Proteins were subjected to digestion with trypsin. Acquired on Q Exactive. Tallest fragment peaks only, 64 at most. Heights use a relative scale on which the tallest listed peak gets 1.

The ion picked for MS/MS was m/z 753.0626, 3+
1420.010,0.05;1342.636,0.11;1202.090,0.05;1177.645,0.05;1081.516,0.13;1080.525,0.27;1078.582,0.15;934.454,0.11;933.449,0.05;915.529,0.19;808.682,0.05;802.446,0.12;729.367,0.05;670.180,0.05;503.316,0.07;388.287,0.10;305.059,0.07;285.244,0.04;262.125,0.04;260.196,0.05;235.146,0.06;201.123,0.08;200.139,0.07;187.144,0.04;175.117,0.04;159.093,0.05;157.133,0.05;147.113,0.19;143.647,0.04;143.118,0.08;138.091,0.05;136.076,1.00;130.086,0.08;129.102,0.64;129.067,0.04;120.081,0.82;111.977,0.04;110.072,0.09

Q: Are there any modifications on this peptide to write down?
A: The answer is no.

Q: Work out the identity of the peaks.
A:
  147.113 y1 +K
  260.196 y2 +L
  388.287 y3 +K
  503.316 y4 +D
  933.449 y8
  1080.525 y9 +F
  1342.636 y11 +YV
  802.446 b7
  915.529 b8 +I
  1078.582 b9 +Y
  1177.645 b10 +V
  129.102 y1-H2O
  130.086 y1-NH3
  120.081 Imm-F
  136.076 Imm-Y

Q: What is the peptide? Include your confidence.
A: KIIGNEFIYVFDDEADKLK
Probability: 0.99

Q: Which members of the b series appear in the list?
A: b7, b8, b9 and b10.

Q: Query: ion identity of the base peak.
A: That peak, m/z 136.076, is Imm-Y: the immonium ion of tyrosine.

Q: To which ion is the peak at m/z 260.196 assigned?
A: Ion: y2. m/z: 260.196. Corresponds to the last 2 residues (LK), charge 1+.